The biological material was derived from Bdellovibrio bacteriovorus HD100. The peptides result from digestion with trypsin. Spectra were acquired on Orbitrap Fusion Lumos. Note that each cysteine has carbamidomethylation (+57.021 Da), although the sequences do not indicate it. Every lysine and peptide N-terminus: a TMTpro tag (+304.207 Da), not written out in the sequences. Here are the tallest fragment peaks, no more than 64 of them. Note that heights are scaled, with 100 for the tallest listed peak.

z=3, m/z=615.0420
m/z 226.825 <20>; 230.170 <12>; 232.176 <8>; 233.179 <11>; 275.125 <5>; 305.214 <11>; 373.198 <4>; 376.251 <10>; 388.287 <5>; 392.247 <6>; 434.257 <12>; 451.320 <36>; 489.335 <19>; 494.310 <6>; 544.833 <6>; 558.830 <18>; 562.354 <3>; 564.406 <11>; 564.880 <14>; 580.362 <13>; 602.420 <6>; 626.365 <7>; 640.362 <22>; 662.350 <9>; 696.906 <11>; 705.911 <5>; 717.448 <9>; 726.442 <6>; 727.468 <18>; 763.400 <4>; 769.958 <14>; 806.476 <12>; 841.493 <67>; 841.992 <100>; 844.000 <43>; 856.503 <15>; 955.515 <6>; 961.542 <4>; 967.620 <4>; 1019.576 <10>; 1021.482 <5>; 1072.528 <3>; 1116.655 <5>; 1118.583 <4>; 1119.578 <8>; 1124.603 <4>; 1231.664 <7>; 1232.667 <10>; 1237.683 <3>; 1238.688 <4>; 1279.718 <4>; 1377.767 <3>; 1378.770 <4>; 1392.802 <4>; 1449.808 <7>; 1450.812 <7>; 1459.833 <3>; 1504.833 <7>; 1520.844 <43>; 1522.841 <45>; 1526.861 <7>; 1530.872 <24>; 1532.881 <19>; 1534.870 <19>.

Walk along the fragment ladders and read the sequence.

Charge 3+ and m/z 615.0420 put the neutral mass of the precursor at 1842.104 Da.

From the C-terminus, the y series, with water plus one proton (19.018) as its origin:
y1 451.320: +432.302 = K(+304.21)
y2 564.406: +113.086 = L/I
y3 727.468: +163.062 = Y
y4 856.503: +129.035 = E
y5 1019.576: +163.073 = Y
MH+ minus the last y ion: 823.54 = possibly K(+304.21) + S, after taking off the terminal +304.21

Start at 1.007 (a proton) and follow the b series from the N-terminus:
b1 392.247: +391.240 = S with the terminal +304.21
b 1116.655: +724.408 = an unassigned stretch
b 1279.718: +163.063 = Y
b 1392.802: +113.084 = L/I
Subtract the last b ion from the whole peptide (MH+, less water): 432.30 = K(+304.21)

From b 392.247, y 1019.576 and the neutral mass: 432.30 = K(+304.21)

Calculated mass 1842.107 Da; matched peptide SKYEYIK. Caveat: nothing in these steps tells L from I.

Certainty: 0.99
Fragment matches: 305.214 (tag ion), 392.247 (b1), 451.320 (y1), 494.310 (b3 2+), 558.830 (b4 2+), 564.406 (y2), 640.362 (b5 2+), 696.906 (b6 2+), 726.442 (y6 2+), 727.468 (y3), 856.503 (y4), 1019.576 (y5), 1116.655 (b4), 1279.718 (b5), 1392.802 (b6)